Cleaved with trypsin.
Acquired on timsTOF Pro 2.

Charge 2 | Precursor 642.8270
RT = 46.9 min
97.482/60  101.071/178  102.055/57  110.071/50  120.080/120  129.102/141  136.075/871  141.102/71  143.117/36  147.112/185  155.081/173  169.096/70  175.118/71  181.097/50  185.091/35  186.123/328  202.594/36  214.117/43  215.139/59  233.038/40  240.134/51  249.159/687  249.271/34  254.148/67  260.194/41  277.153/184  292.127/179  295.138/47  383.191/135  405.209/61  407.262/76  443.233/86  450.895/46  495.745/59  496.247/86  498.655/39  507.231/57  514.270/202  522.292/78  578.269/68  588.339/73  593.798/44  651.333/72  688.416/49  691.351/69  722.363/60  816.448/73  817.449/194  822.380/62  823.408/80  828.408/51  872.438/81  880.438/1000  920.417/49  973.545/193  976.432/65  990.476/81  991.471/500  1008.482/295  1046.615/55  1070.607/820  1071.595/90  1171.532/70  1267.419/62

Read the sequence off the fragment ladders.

Given a precursor m/z of 642.8270 and a charge of 2+, the neutral mass equals 1283.639 Da.

y series from the C-terminal end, starting value H2O + H+ (19.018):
y1 147.112: +128.094 = K
y2 260.194: +113.082 = L/I
y3 407.262: +147.068 = F
y4 522.292: +115.030 = D
y5 651.333: +129.041 = E
y6 722.363: +71.030 = A
y7 823.408: +101.045 = T
y8 880.438: +57.030 = G
y9 1008.482: +128.044 = Q
y10 1171.532: +163.050 = Y
Going from the last y ion to the whole peptide (MH+): 113.11 = L/I

b ladder, read from the N-terminal end, beginning with a proton (1.007):
b2 277.153: +276.146 = a gap consistent with L/I + Y
b3 405.209: +128.056 = Q

The matched peptide is IYQGTAEDFIK, calculated mass 1283.640 Da. The mass differences alone cannot distinguish L from I.

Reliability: 99%
Marked peaks: 880.438 y8, 136.075 Imm-Y, 249.159 a2, 991.471 y9-NH3, 1008.482 y9, 147.112 y1, 277.153 b2, 292.127 int(YQ), 101.071 Imm-Q, 129.102 y1-H2O, 120.080 Imm-F, 496.247 y9-NH3 2+, 990.476 y9-H2O, 823.408 y7, 522.292 y4, 407.262 y3, 651.333 y5, 1171.532 y10, 405.209 b3, 722.363 y6, 495.745 y9-H2O 2+, 102.055 Imm-E, 260.194 y2